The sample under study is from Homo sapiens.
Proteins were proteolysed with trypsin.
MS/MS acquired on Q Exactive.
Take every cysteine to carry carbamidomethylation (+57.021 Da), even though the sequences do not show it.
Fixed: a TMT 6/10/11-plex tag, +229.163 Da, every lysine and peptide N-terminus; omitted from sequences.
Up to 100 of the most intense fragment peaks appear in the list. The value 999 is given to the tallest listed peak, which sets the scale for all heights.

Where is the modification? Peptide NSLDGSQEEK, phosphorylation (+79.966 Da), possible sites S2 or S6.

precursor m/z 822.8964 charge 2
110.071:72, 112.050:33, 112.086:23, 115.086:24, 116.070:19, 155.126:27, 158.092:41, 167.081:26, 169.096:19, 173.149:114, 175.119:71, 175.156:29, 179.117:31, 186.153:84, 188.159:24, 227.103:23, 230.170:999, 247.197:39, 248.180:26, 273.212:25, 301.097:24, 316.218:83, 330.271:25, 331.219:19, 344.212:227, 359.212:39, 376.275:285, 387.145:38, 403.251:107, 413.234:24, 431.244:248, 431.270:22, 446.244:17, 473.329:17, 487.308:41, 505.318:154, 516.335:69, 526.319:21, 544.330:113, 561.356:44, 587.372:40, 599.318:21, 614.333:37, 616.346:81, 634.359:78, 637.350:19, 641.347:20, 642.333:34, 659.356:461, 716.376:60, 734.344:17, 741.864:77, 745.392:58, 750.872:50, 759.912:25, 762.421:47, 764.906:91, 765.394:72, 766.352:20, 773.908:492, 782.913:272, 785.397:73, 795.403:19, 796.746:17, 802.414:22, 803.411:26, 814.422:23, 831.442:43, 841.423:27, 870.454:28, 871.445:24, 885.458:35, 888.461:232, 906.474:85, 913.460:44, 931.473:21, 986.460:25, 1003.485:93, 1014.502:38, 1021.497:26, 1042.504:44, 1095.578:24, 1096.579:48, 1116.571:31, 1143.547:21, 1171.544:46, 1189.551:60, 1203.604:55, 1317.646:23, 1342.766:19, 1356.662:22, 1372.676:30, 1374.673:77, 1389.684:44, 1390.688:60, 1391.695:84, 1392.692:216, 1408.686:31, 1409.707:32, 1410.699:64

The modification sits at S6, so the peptide is NSLDGS(ph)QEEK. Putting the modification on S6 matches b2 at 431.244, b3 at 544.330 and b4 at 659.356; putting it on S2 does not.

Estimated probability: 99%
Peak identities:
| m/z | ion |
|---|---|
| 230.170 | cleaved tag |
| 773.908 | prec-H3PO4(2+) |
| 659.356 | b4 |
| 376.275 | y1 |
| 431.244 | b2 |
| 888.461 | y6-H3PO4 |
| 344.212 | b1 |
| 505.318 | y2 |
| 544.330 | b3 |
| 403.251 | a2 |
| 1003.485 | y7-H3PO4 |
| 316.218 | a1 |
| 616.346 | y3-H2O |
| 634.359 | y3 |
| 785.397 | b6-H3PO4 |
| 516.335 | a3 |
| 716.376 | b5 |
| 745.392 | y4-NH3 |
| 1203.604 | y9-H3PO4 |
| 762.421 | y4 |
| 1171.544 | b9-H3PO4 |
| 1042.504 | b8-H3PO4 |
| 913.460 | b7-H3PO4 |
| 831.442 | y5-H3PO4 |
| 487.308 | y2-H2O |
| 642.333 | b4-NH3 |
| 1116.571 | y8-H3PO4 |
| 413.234 | b2-H2O |
| 526.319 | b3-H2O |
| 641.347 | b4-H2O |